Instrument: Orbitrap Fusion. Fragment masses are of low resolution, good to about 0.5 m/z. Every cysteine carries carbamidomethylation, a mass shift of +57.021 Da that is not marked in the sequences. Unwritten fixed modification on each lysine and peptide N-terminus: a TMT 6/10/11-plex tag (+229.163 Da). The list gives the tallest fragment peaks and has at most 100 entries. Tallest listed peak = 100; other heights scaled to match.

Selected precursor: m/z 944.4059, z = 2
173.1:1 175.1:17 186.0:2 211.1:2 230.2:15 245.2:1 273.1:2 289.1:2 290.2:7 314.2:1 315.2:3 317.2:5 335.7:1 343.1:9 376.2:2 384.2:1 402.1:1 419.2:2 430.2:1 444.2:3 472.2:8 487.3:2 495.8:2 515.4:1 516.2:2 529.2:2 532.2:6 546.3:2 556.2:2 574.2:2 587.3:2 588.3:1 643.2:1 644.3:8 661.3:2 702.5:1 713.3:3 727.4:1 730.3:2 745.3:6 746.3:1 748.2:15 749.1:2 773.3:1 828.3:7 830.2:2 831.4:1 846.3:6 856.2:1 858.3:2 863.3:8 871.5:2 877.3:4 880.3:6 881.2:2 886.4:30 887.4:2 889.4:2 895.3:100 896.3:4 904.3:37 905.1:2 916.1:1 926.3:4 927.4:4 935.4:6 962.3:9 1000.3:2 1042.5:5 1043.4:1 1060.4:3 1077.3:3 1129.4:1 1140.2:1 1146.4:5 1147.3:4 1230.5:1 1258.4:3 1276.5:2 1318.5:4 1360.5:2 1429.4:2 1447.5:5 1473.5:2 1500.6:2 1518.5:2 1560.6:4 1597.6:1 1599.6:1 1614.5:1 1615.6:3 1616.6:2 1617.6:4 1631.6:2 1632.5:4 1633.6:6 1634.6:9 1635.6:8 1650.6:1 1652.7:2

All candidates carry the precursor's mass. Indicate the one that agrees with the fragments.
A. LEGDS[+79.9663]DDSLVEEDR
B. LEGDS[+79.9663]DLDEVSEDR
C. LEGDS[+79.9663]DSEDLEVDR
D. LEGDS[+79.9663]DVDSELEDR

Choice D, LEGDS[+79.9663]DVDSELEDR.

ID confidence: 99%
Peak annotations: 175.1 is y1 | 290.2 is y2 | 532.2 is y4 | 748.2 is y6 | 863.3 is y7 | 962.3 is y8 | 1077.3 is y9 | 343.1 is b1 | 472.2 is b2 | 644.3 is b4 | 926.3 is b6 | 273.1 is y2-17 | 730.3 is y6-18 | 846.3 is y7-17 | 1060.4 is y9-17 | 1146.4 is y10-98 | 1318.5 is y12-98 | 1447.5 is y13-98 | 713.3 is b5-98 | 828.3 is b6-98 | 927.4 is b7-98 | 1042.5 is b8-98 | 1258.4 is b10-98 | 1500.6 is b12-98 | 1615.6 is b13-98 | 315.2 is a1 | 444.2 is a2 | 895.3 is p-98^2+ | 935.4 is p-18^2+ | 749.1 is y6 isotope | 1043.4 is b8-98 isotope | 1147.3 is y10-98 isotope | 1616.6 is b13-98 isotope